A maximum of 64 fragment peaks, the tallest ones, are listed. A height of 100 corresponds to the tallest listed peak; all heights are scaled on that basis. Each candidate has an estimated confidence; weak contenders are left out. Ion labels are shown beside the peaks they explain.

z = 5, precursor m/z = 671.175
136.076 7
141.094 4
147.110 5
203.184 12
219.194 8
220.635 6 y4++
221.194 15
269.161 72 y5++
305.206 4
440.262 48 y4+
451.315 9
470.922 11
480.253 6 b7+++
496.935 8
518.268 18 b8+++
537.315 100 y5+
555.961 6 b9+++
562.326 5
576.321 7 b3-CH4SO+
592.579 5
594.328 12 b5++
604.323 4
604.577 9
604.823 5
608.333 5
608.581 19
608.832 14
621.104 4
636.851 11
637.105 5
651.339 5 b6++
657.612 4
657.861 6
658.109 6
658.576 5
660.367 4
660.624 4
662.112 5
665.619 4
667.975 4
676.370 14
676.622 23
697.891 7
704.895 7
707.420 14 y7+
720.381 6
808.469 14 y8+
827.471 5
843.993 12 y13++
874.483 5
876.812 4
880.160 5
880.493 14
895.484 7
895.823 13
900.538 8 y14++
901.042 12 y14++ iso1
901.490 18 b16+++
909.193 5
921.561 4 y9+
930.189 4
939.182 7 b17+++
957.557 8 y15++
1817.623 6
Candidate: [+304.2054]-SM[+15.9949]TK[+304.2054]DNHNLGK[+304.2054]FELTGIPPAPR (confidence 99%)
Intensity explained: 53%
Cleavages seen: 11 of 21
Order not shown by the fragments: S1-D5, G10-E13, P19-R22

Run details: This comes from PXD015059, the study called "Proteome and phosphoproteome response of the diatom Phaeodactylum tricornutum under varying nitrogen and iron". Sample from Phaeodactylum tricornutum. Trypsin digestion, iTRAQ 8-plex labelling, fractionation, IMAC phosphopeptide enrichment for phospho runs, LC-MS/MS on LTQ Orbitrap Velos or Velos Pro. Recorded for this sample: material: cells; fraction: fraction 1. Acquisition was done on LTQ Orbitrap Velos.